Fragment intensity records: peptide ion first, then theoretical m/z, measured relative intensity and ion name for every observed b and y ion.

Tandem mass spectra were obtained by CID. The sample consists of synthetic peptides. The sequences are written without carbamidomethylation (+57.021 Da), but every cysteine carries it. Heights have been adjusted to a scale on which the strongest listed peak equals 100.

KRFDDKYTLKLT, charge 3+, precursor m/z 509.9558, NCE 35
-----
m/z: 181.126 abundance: 1 label: y3(2+)
m/z: 233.150 abundance: 8 label: y2
m/z: 237.668 abundance: 1 label: y4(2+)
m/z: 274.153 abundance: 3 label: b4(2+)
m/z: 285.203 abundance: 2 label: b2
m/z: 288.192 abundance: 1 label: y5(2+)
m/z: 331.666 abundance: 11 label: b5(2+)
m/z: 361.245 abundance: 8 label: y3
m/z: 369.723 abundance: 6 label: y6(2+)
m/z: 395.714 abundance: 64 label: b6(2+)
m/z: 432.272 abundance: 9 label: b3
m/z: 433.771 abundance: 26 label: y7(2+)
m/z: 474.329 abundance: 18 label: y4
m/z: 477.246 abundance: 46 label: b7(2+)
m/z: 491.284 abundance: 99 label: y8(2+)
m/z: 527.769 abundance: 7 label: b8(2+)
m/z: 547.299 abundance: 100 label: b4
m/z: 575.376 abundance: 32 label: y5
m/z: 584.311 abundance: 16 label: b9(2+)
m/z: 622.332 abundance: 2 label: y10(2+)
m/z: 648.359 abundance: 33 label: b10(2+)
m/z: 662.326 abundance: 33 label: b5
m/z: 700.383 abundance: 3 label: y11(2+)
m/z: 704.901 abundance: 70 label: b11(2+)
m/z: 738.440 abundance: 31 label: y6
m/z: 790.421 abundance: 9 label: b6
m/z: 866.535 abundance: 2 label: y7
m/z: 953.484 abundance: 1 label: b7
m/z: 981.562 abundance: 1 label: y8
m/z: 1054.532 abundance: 1 label: b8
m/z: 1167.616 abundance: 1 label: b9
-----

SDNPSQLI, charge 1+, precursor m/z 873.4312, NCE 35
-----
m/z: 317.109 abundance: 1 label: b3
m/z: 373.245 abundance: 1 label: y3
m/z: 414.162 abundance: 1 label: b4
m/z: 460.277 abundance: 1 label: y4
m/z: 501.194 abundance: 2 label: b5
m/z: 557.329 abundance: 36 label: y5
m/z: 629.253 abundance: 42 label: b6
m/z: 671.372 abundance: 10 label: y6
m/z: 742.337 abundance: 100 label: b7
m/z: 786.399 abundance: 1 label: y7
-----

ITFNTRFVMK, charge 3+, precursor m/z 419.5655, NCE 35
-----
m/z: 139.580 abundance: 1 label: y2(2+)
m/z: 147.113 abundance: 1 label: y1
m/z: 189.114 abundance: 1 label: y3(2+)
m/z: 215.139 abundance: 22 label: b2
m/z: 278.153 abundance: 1 label: y2
m/z: 340.699 abundance: 1 label: y5(2+)
m/z: 362.207 abundance: 1 label: b3
m/z: 367.203 abundance: 1 label: b6(2+)
m/z: 377.222 abundance: 1 label: y3
m/z: 391.223 abundance: 4 label: y6(2+)
m/z: 476.250 abundance: 1 label: b4
m/z: 524.290 abundance: 2 label: y4
m/z: 555.792 abundance: 2 label: b9(2+)
m/z: 572.303 abundance: 100 label: y9(2+)
m/z: 577.298 abundance: 68 label: b5
m/z: 680.391 abundance: 1 label: y5
m/z: 733.399 abundance: 1 label: b6
m/z: 781.439 abundance: 1 label: y6
m/z: 880.468 abundance: 1 label: b7
m/z: 895.482 abundance: 1 label: y7
m/z: 979.536 abundance: 1 label: b8
m/z: 1042.550 abundance: 1 label: y8
-----